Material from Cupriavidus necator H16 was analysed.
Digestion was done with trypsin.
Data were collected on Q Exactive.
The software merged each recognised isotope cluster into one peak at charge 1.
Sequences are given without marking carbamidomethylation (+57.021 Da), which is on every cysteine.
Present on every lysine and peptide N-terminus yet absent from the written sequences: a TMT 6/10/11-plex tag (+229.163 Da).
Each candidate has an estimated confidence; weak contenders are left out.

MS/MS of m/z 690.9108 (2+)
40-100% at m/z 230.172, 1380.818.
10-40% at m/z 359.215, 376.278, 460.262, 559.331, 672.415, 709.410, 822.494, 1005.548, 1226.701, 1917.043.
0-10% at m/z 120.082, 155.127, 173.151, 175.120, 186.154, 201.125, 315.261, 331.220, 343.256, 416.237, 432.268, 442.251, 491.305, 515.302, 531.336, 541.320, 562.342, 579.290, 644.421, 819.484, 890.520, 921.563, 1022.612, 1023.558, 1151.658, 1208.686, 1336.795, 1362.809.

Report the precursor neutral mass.
A neutral mass of 1379.807 Da follows from (m/z − 1.00728) × 2.

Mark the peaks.
376.278 = y1 +K; 491.305 = y2 +D; 562.342 = y3 +A; 709.410 = y4 +F; 822.494 = y5 +I; 921.563 = y6 +V; 1022.612 = y7 +T; 359.215 = b1 +E; 460.262 = b2 +T; 559.331 = b3 +V; 672.415 = b4 +I; 819.484 = b5 +F; 890.520 = b6 +A; 1005.548 = b7 +D; 442.251 = b2-H2O; 541.320 = b3-H2O; 331.220 = a1; 432.268 = a2; 531.336 = a3; 644.421 = a4; 1380.818 = parent; 201.125 = int TV; 120.082 = Imm-F; 230.172 = whole tag

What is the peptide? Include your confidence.
ETVIFADK - 99%

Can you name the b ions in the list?
b1, b2, b3, b4, b5, b6 and b7.

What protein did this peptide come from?
DNA-directed RNA polymerase subunit beta' (rpoC, Q0K607), residues 622 to 629.

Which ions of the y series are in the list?
y1, y2, y3, y4, y5, y6 and y7.

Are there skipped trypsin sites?
No site was missed.